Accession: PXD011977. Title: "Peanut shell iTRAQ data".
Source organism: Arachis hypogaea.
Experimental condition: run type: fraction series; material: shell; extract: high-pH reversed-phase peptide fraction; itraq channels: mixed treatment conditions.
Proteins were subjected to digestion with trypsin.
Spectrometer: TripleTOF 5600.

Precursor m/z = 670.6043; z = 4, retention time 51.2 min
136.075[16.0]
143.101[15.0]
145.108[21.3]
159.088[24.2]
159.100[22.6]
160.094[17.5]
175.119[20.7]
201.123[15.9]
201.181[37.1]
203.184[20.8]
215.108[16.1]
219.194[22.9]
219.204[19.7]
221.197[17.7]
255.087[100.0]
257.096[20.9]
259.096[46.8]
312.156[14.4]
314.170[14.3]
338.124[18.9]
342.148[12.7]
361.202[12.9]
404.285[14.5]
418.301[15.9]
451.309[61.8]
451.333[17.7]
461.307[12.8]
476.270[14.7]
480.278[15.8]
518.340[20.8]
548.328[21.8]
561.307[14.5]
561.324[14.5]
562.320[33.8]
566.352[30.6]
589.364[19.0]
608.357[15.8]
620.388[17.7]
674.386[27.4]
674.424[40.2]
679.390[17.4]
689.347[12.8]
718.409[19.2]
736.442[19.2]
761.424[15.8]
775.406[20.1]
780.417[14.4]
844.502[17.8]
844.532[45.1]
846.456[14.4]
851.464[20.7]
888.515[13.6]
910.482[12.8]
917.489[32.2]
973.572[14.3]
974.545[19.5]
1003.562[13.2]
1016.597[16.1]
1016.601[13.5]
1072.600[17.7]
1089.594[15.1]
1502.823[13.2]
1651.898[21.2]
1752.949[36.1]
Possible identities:
* [iTRAQ8plex]-VNAEGAALQGSGWVWLGLDK[iTRAQ8plex] | 0.99
Chemical formula: C108[13C]14H191N31[15N]2O34
Calculated monoisotopic mass: 2678.4642 Da
Share of listed intensity explained: 22%
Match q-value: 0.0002
Peak identities: 404.285 (b1); 451.309 (y1); 518.340 (b2); 548.328 (y2-H2O); 566.352 (y2); 589.364 (b3); 718.409 (b4); 736.442 (y4); 761.424 (y11^2); 775.406 (b5); 846.456 (b6); 917.489 (b7); 1072.600 (y18-H2O^2)